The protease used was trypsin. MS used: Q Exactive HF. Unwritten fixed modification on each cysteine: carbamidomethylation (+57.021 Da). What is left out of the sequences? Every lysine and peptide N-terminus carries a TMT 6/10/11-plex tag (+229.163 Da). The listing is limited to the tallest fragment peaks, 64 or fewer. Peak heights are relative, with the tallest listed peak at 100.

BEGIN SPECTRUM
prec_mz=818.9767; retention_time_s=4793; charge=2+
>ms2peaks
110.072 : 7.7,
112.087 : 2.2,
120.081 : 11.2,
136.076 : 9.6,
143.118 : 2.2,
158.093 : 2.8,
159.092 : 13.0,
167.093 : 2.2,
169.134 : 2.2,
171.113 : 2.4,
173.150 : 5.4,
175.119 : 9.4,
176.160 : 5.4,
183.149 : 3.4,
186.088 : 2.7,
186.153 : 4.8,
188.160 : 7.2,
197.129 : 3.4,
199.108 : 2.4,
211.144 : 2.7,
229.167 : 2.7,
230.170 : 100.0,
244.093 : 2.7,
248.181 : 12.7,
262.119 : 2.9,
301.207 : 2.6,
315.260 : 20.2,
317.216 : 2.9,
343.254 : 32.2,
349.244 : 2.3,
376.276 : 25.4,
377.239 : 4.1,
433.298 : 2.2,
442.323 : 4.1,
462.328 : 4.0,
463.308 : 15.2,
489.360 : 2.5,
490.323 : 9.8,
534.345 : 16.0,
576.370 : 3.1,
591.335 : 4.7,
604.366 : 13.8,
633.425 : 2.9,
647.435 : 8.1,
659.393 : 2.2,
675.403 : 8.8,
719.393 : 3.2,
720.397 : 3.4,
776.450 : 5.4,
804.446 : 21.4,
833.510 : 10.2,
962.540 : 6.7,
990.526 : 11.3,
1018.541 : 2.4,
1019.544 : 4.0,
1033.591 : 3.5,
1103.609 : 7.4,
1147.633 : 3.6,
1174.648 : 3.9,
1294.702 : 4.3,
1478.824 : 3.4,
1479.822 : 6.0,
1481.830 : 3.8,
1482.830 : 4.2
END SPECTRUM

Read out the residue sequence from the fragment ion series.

Converting the precursor at m/z 818.9767 (2+) to neutral mass gives 1635.939 Da.

y series, C-terminal residue first, counted from water plus a proton (19.018):
y1 376.276: +357.258 = K(+229.16)
y2 463.308: +87.032 = S
y3 534.345: +71.037 = A
y4 647.435: +113.090 = L/I
y5 833.510: +186.075 = W
y7 1033.591: +200.081 = a gap that fits A + E (order open)
y8 1147.633: +114.042 = N
y9 1294.702: +147.069 = F
Delta mass, final y ion to intact peptide (MH+): 342.24 = L/I with the terminal +229.16

The b-ion series, read from the N-terminus, with a start of 1.007 (one proton):
b1 343.254: +342.247 = L/I with the terminal +229.16
b2 490.323: +147.069 = F
b3 604.366: +114.043 = N
b4 675.403: +71.037 = A
b5 804.446: +129.043 = E
b6 990.526: +186.080 = W
b7 1103.609: +113.083 = L/I
b8 1174.648: +71.039 = A
How far from the last b ion to MH+ minus water? 444.29 = a gap that fits K(+229.16) + S (order open)

Matched to LFNAEWLASK, 1635.939 Da calc. The mass differences alone cannot distinguish L from I.

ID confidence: firm, 99%
Peak labels: y1 +K 376.28, y2 +S 463.31, y3 +A 534.35, y4 +L 647.44, y5 +W 833.51, y7 +AE 1033.59, y8 +N 1147.63, y9 +F 1294.70, b1 +L 343.25, b2 +F 490.32, b3 +N 604.37, b4 +A 675.40, b5 +E 804.45, b6 +W 990.53, b7 +L 1103.61, b8 +A 1174.65, a1 315.26, a2 462.33, a3 576.37, a5 776.45, internal NA-CO 158.09, internal NA 186.09, internal FN 262.12, imm F 120.08, imm W 159.09, tag ion 230.17
Likely also present: FVDQLADLPTQFVDTRK, 3+, precursor 817.79. Ions: b3 591.34, y3 633.43, b4 719.39, b7 1018.54